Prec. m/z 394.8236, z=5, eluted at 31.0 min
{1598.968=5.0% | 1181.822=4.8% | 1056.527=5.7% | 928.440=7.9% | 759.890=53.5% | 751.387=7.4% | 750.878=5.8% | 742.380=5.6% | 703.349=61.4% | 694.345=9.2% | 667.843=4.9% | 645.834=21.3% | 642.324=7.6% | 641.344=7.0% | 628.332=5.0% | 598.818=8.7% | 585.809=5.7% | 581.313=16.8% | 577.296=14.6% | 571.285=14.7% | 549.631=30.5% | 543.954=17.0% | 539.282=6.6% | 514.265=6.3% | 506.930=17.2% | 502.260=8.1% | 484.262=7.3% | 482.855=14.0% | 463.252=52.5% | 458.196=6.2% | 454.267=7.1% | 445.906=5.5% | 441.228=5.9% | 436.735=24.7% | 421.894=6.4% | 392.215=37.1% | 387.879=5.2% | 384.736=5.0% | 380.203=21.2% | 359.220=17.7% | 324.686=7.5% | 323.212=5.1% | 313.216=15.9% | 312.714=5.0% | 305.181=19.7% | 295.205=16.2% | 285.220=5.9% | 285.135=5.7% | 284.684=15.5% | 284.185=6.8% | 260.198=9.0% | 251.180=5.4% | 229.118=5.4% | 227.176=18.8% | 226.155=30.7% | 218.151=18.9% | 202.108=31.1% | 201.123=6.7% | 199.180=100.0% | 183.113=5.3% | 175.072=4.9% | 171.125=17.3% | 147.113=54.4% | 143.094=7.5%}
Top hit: LLPKLDELRDEGKASSAK - secure
Elemental formula: C85H148N24O29
Calculated mass: 1969.0844 Da
Error: -1.4 ppm
Intensity explained: 63%
Bond coverage: 12 of 17
From protein: Albumin (ALB, P02768)
Precursor neutral mass: 1969.082 Da
Assigned peaks:
  147.113 y1
  218.151 y2
  305.181 y3
  392.215 y4
  463.252 y5
  324.686 y7(2+)
  581.313 y11(2+)
  387.879 y11(3+)
  645.834 y12(2+)
  703.349 y13(2+)
  759.890 y14(2+)
  506.930 y14(3+)
  549.631 y15(3+)
  227.176 b2
  201.123 y2-NH3
  380.203 y8-H2O(2+)
  694.345 y13-H2O(2+)
  750.878 y14-H2O(2+)
  751.387 y14-NH3(2+)
  199.180 a2
  175.072 internal SS
  226.155 internal PK
  229.118 internal LD
  454.267 internal PKLD
  458.196 internal RDEG
  514.265 internal DELR

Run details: Sample species: Homo sapiens. Sample conditions: strain: primary adipose-derived stem cells; medium: StemPro E8 serum- and albumin-free medium; time: 24 h preconditioning; method: nanoUPLC C18 reversed phase, Q Exactive Plus, positive mode, label-free. These are HCD spectra.